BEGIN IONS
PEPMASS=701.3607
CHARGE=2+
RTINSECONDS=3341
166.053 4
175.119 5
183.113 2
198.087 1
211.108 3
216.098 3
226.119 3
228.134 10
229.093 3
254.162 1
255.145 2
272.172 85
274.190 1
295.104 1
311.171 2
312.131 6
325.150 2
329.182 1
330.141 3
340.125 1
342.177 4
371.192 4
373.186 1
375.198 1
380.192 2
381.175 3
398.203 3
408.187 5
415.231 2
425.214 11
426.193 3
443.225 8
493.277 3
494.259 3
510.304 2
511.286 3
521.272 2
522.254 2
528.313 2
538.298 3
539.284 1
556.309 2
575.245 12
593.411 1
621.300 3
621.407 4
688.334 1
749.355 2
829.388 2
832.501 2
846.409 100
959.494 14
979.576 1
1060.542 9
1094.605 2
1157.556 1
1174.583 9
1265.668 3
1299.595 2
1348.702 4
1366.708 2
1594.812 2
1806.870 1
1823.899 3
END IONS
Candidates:
#1 LNNTLPQFSDPR (99%)
PTMs: none
Precursor mass error: +1.4 ppm
Explained intensity: 81%
Backbone bonds with an ion: 8 of 11
Residues the ladder does not order: L1-N2, F8-D10
Marked peaks: [(175.119, "y1 +R"), (272.172, "y2 +P"), (621.300, "y5 +FSD"), (749.355, "y6 +Q"), (846.409, "y7 +P"), (959.494, "y8 +L"), (1060.542, "y9 +T"), (1174.583, "y10 +N"), (228.134, "b2 +LN"), (342.177, "b3 +N"), (443.225, "b4 +T"), (556.309, "b5 +L"), (254.162, "y2-H2O"), (255.145, "y2-NH3"), (829.388, "y7-NH3"), (1157.556, "y10-NH3"), (211.108, "b2-NH3"), (325.150, "b3-NH3"), (425.214, "b4-H2O"), (538.298, "b5-H2O"), (539.284, "b5-NH3"), (415.231, "a4"), (528.313, "a5"), (198.087, "internal-NT-H2O"), (216.098, "internal-NT"), (226.119, "internal-PQ"), (229.093, "internal-NN"), (311.171, "internal-NTL-H2O"), (312.131, "internal-NNT-H2O"), (329.182, "internal-NTL"), (330.141, "internal-NNT"), (373.186, "internal-PQF"), (575.245, "internal-PQFSD")]

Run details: Proteins were subjected to digestion with trypsin. Which instrument? Orbitrap Exploris 480.